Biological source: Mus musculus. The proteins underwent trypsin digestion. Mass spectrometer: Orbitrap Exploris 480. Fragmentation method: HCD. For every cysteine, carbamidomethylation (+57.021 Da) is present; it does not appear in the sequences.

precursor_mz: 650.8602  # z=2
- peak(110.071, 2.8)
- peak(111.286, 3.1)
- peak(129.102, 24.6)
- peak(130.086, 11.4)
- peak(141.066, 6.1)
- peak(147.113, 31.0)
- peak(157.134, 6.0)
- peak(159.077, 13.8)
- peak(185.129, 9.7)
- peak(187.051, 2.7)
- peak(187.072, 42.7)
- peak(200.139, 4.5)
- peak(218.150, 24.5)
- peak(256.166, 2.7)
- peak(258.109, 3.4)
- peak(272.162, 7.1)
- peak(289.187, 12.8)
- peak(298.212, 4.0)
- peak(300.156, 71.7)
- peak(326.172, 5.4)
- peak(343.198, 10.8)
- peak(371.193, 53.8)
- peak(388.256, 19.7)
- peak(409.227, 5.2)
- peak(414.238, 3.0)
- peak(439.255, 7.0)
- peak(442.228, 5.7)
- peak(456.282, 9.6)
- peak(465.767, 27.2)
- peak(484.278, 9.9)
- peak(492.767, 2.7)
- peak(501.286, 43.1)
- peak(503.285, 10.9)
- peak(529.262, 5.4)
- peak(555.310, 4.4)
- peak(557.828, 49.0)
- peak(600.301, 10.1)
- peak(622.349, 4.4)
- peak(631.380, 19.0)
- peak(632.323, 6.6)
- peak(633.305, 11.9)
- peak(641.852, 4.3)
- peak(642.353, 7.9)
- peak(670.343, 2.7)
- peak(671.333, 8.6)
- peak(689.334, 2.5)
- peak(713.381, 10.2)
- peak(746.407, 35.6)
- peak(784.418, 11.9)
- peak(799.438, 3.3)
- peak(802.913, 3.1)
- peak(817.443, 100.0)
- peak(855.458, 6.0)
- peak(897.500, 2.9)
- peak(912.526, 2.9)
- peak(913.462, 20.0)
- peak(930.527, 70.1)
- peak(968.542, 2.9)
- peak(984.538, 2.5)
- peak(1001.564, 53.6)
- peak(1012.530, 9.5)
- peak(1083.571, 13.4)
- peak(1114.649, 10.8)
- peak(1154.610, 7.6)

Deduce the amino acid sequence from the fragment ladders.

The neutral mass calculated from the precursor m/z 650.8602 and charge 2+ is 1299.706 Da.

The y ions, taken from the C-terminus, build up from water plus a proton (19.018):
y1 147.113: +128.095 = K
y2 218.150: +71.037 = A
y3 289.187: +71.037 = A
y4 388.256: +99.069 = V
y5 503.285: +115.029 = D
y6 631.380: +128.095 = K
y7 746.407: +115.027 = D
y8 817.443: +71.036 = A
y9 930.527: +113.084 = L/I
y10 1001.564: +71.037 = A
y11 1114.649: +113.085 = L/I
From: last y ion; to: whole peptide (MH+); difference: 186.06 = a gap that fits W, or A + D, or E + G (order open)

b series, N-terminal end first, starting from the mass of a proton (1.007):
b(n) 187.072: +186.065 = a gap that fits W, or A + D, or E + G (order open)
b(n) 300.156: +113.084 = L/I
b(n) 371.193: +71.037 = A
b(n) 484.278: +113.085 = L/I
b(n) 555.310: +71.032 = A
b(n) 670.343: +115.033 = D
b(n) 913.462: +243.119 = a gap that fits D + K, or G + W, or R + S (order open)
b(n) 1012.530: +99.068 = V
b(n) 1083.571: +71.041 = A
b(n) 1154.610: +71.039 = A
Between the last b ion and the whole peptide (MH+ - H2O): 128.09 = K

Combined: [186.065]LALADKDVAAK. These steps give only the mass of each gap. L = Leu or Ile.

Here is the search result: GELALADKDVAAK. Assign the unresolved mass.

- GE: calculated 186.064, observed 186.065
Whole peptide: calculated 1299.703 Da, measured 1299.706.

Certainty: near certain
Marked peaks:
mz,ion
129.102,y1-H2O
130.086,y1-NH3
147.113,y1
157.134,internal LA-CO
159.077,a2
185.129,internal LA
187.072,b2
200.139,y2-H2O
218.150,y2
256.166,internal ALA
272.162,a3
289.187,y3
298.212,internal LAL
300.156,b3
343.198,a4
371.193,b4
388.256,y4
409.227,y8^2+
414.238,internal KDVA
456.282,a5
465.767,y9^2+
484.278,b5
501.286,y10^2+
503.285,y5
555.310,b6
557.828,y11^2+
622.349,y12^2+
631.380,y6
641.852,precursor-H2O^2+
642.353,precursor-NH3^2+
670.343,b7
746.407,y7
799.438,y8-H2O
817.443,y8
913.462,b9
930.527,y9
984.538,y10-NH3
1001.564,y10
1012.530,b10
1083.571,b11
1114.649,y11
1154.610,b12